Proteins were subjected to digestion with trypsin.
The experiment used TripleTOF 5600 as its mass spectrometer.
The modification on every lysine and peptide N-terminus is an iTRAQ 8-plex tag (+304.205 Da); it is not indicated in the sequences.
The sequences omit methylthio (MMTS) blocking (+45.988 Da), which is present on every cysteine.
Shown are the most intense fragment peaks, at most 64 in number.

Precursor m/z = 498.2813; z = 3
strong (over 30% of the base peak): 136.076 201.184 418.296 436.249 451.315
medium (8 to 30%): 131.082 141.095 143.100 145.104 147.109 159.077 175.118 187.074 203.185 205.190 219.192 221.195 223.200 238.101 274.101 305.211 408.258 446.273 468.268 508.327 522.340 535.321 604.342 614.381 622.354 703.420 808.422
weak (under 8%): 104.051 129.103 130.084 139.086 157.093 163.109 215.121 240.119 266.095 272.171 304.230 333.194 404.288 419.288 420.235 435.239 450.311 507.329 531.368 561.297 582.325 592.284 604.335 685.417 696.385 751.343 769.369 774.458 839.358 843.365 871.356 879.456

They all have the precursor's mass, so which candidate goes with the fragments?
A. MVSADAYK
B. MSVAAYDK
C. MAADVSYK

MVSADAYK, listed as A.

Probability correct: 99%
Interpreted peaks: 451.315 = y1+ +K | 614.381 = y2+ +Y | 685.417 = y3+ +A | 436.249 = b1+ +M | 535.321 = b2+ +V | 622.354 = b3+ +S | 808.422 = b5+ +AD | 879.456 = b6+ +A | 604.342 = b3-H2O+ | 408.258 = a1+ | 507.329 = a2+ | 131.082 = SA-CO internal | 159.077 = SA internal | 274.101 = SAD internal | 104.051 = Imm-M | 136.076 = Imm-Y | 305.211 = whole tag